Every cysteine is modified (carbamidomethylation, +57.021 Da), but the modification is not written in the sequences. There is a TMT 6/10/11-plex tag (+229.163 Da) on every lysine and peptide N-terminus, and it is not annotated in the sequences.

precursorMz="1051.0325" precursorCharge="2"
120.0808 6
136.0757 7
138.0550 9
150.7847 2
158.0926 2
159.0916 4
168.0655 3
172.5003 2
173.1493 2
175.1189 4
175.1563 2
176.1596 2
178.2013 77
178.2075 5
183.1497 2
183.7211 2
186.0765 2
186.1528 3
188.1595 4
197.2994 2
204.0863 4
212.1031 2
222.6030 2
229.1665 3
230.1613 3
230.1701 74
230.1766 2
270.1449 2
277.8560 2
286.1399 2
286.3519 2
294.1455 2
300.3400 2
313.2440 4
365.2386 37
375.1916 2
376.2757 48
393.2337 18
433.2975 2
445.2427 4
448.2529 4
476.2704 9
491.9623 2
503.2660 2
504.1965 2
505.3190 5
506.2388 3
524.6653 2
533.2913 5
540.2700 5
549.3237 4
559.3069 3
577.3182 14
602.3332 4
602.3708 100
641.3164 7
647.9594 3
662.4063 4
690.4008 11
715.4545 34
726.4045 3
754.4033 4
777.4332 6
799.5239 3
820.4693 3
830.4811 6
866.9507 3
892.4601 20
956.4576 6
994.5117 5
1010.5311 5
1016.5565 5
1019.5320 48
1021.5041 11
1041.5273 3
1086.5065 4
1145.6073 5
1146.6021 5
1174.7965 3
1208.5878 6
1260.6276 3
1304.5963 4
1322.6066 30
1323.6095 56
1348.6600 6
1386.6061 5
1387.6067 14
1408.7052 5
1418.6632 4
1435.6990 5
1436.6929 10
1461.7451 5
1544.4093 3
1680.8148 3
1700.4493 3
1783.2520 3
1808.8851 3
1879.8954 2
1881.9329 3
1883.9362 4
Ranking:
1. YM[+15.9949]TISDEWDIPEK (confidence 0.99)
Modifications: oxidation on M2 | Formula: C89[13C]8H147N17[15N]2O30S | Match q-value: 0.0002 | Protein: Eukaryotic translation initiation factor 3 subunit B (Eif3b, Q8JZQ9) | Species: Mus musculus
Ion assignments: 602.37 (y3); 230.17 (intact tag); 376.28 (y1); 365.24 (a1); 715.45 (y4); 1322.61 (b9-CH4SO); 892.46 (b6-CH4SO); 393.23 (b1); 577.32 (b3-CH4SO); 690.40 (b4-CH4SO); 1021.50 (b7-CH4SO); 476.27 (b2-CH4SO); 641.32 (b3); 136.08 (immonium Y); 956.46 (b6); 830.48 (y5); 777.43 (b5-CH4SO); 1386.61 (b9); 1146.60 (y7 isotope); 1435.70 (b10-CH4SO); 1016.56 (y6); 540.27 (b2); 505.32 (y2); 1145.61 (y7); 159.09 (immonium W); 754.40 (b4); 726.40 (a4); 1260.63 (y8)

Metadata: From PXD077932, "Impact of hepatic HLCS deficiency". organism=Mus musculus. Sample details: run type: fraction series; material: liver; genotype: Hlcs floxed; time: 24 h fasted; tmt mix: eGFP-injected control and iCre-injected Hlcs liver knockout; fraction: 13. Proteins were digested with trypsin. Instrument: Orbitrap Fusion Lumos; fragmentation: HCD.